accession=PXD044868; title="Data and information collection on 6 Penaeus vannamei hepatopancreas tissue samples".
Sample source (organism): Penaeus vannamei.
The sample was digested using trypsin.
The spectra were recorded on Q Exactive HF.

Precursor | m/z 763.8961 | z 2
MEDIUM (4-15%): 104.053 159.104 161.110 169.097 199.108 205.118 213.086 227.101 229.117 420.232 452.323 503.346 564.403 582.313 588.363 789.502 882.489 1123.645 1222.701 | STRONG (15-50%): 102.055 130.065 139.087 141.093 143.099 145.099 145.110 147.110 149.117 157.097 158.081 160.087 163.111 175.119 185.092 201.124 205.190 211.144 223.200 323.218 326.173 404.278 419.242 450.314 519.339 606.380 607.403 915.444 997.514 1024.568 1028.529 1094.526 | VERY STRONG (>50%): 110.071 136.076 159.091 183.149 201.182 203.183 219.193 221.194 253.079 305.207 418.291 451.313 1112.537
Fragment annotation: [(205.118, "y(2)"), (418.291, "b(1)"), (519.339, "b(2)"), (606.380, "b(3)"), (882.489, "b(5)"), (997.514, "b(6)"), (1112.537, "b(7)"), (588.363, "b(3)-H2O"), (1094.526, "b(7)-H2O"), (102.055, "immonium E")]
Candidate sequences: {"(itraq8)-LTSFEDDPLVS": 0.85, "something else": 0.15}
Mods: an iTRAQ 8-plex tag on the N-terminus
Formula: C61[13C]7H107N14[15N]O24
Explained intensity: 14%
Bonds covered: 7 of 10
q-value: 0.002
Protein: Xaa-Pro aminopeptidase 2 (C7M84_012074, A0A423UA16)
Position in protein: 201-211
Organism: Penaeus vannamei
Measured neutral mass: 1525.778 Da
Order not shown by the fragments: F4-E5, P8-L9, V10-S11